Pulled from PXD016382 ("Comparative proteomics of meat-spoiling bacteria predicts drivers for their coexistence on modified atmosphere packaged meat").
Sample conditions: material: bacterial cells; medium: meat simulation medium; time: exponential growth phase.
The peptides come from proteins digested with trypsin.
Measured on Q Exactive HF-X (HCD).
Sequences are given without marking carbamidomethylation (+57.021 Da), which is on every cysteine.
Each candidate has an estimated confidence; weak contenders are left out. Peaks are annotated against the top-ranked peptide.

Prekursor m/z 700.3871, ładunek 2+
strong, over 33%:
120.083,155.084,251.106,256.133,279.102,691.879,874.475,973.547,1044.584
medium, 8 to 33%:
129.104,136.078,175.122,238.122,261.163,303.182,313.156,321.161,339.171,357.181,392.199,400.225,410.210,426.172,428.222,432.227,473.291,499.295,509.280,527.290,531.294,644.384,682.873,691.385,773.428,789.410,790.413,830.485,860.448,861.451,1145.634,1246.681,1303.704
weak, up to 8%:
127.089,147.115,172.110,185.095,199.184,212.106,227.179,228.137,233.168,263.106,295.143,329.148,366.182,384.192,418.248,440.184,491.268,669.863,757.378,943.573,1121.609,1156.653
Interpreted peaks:
691.88  prec-NH3²⁺
830.49  y8
175.12  y1
691.39  prec-H2O²⁺
172.11  a2
943.57  y9
418.25  y4
329.15  b3
440.18  b4-NH3
Possible sequences:
1) QAEQIGELIAATR [very likely]
PTMs: none
Formula: C59H102N18O21
Precursor mass error: +9.2 ppm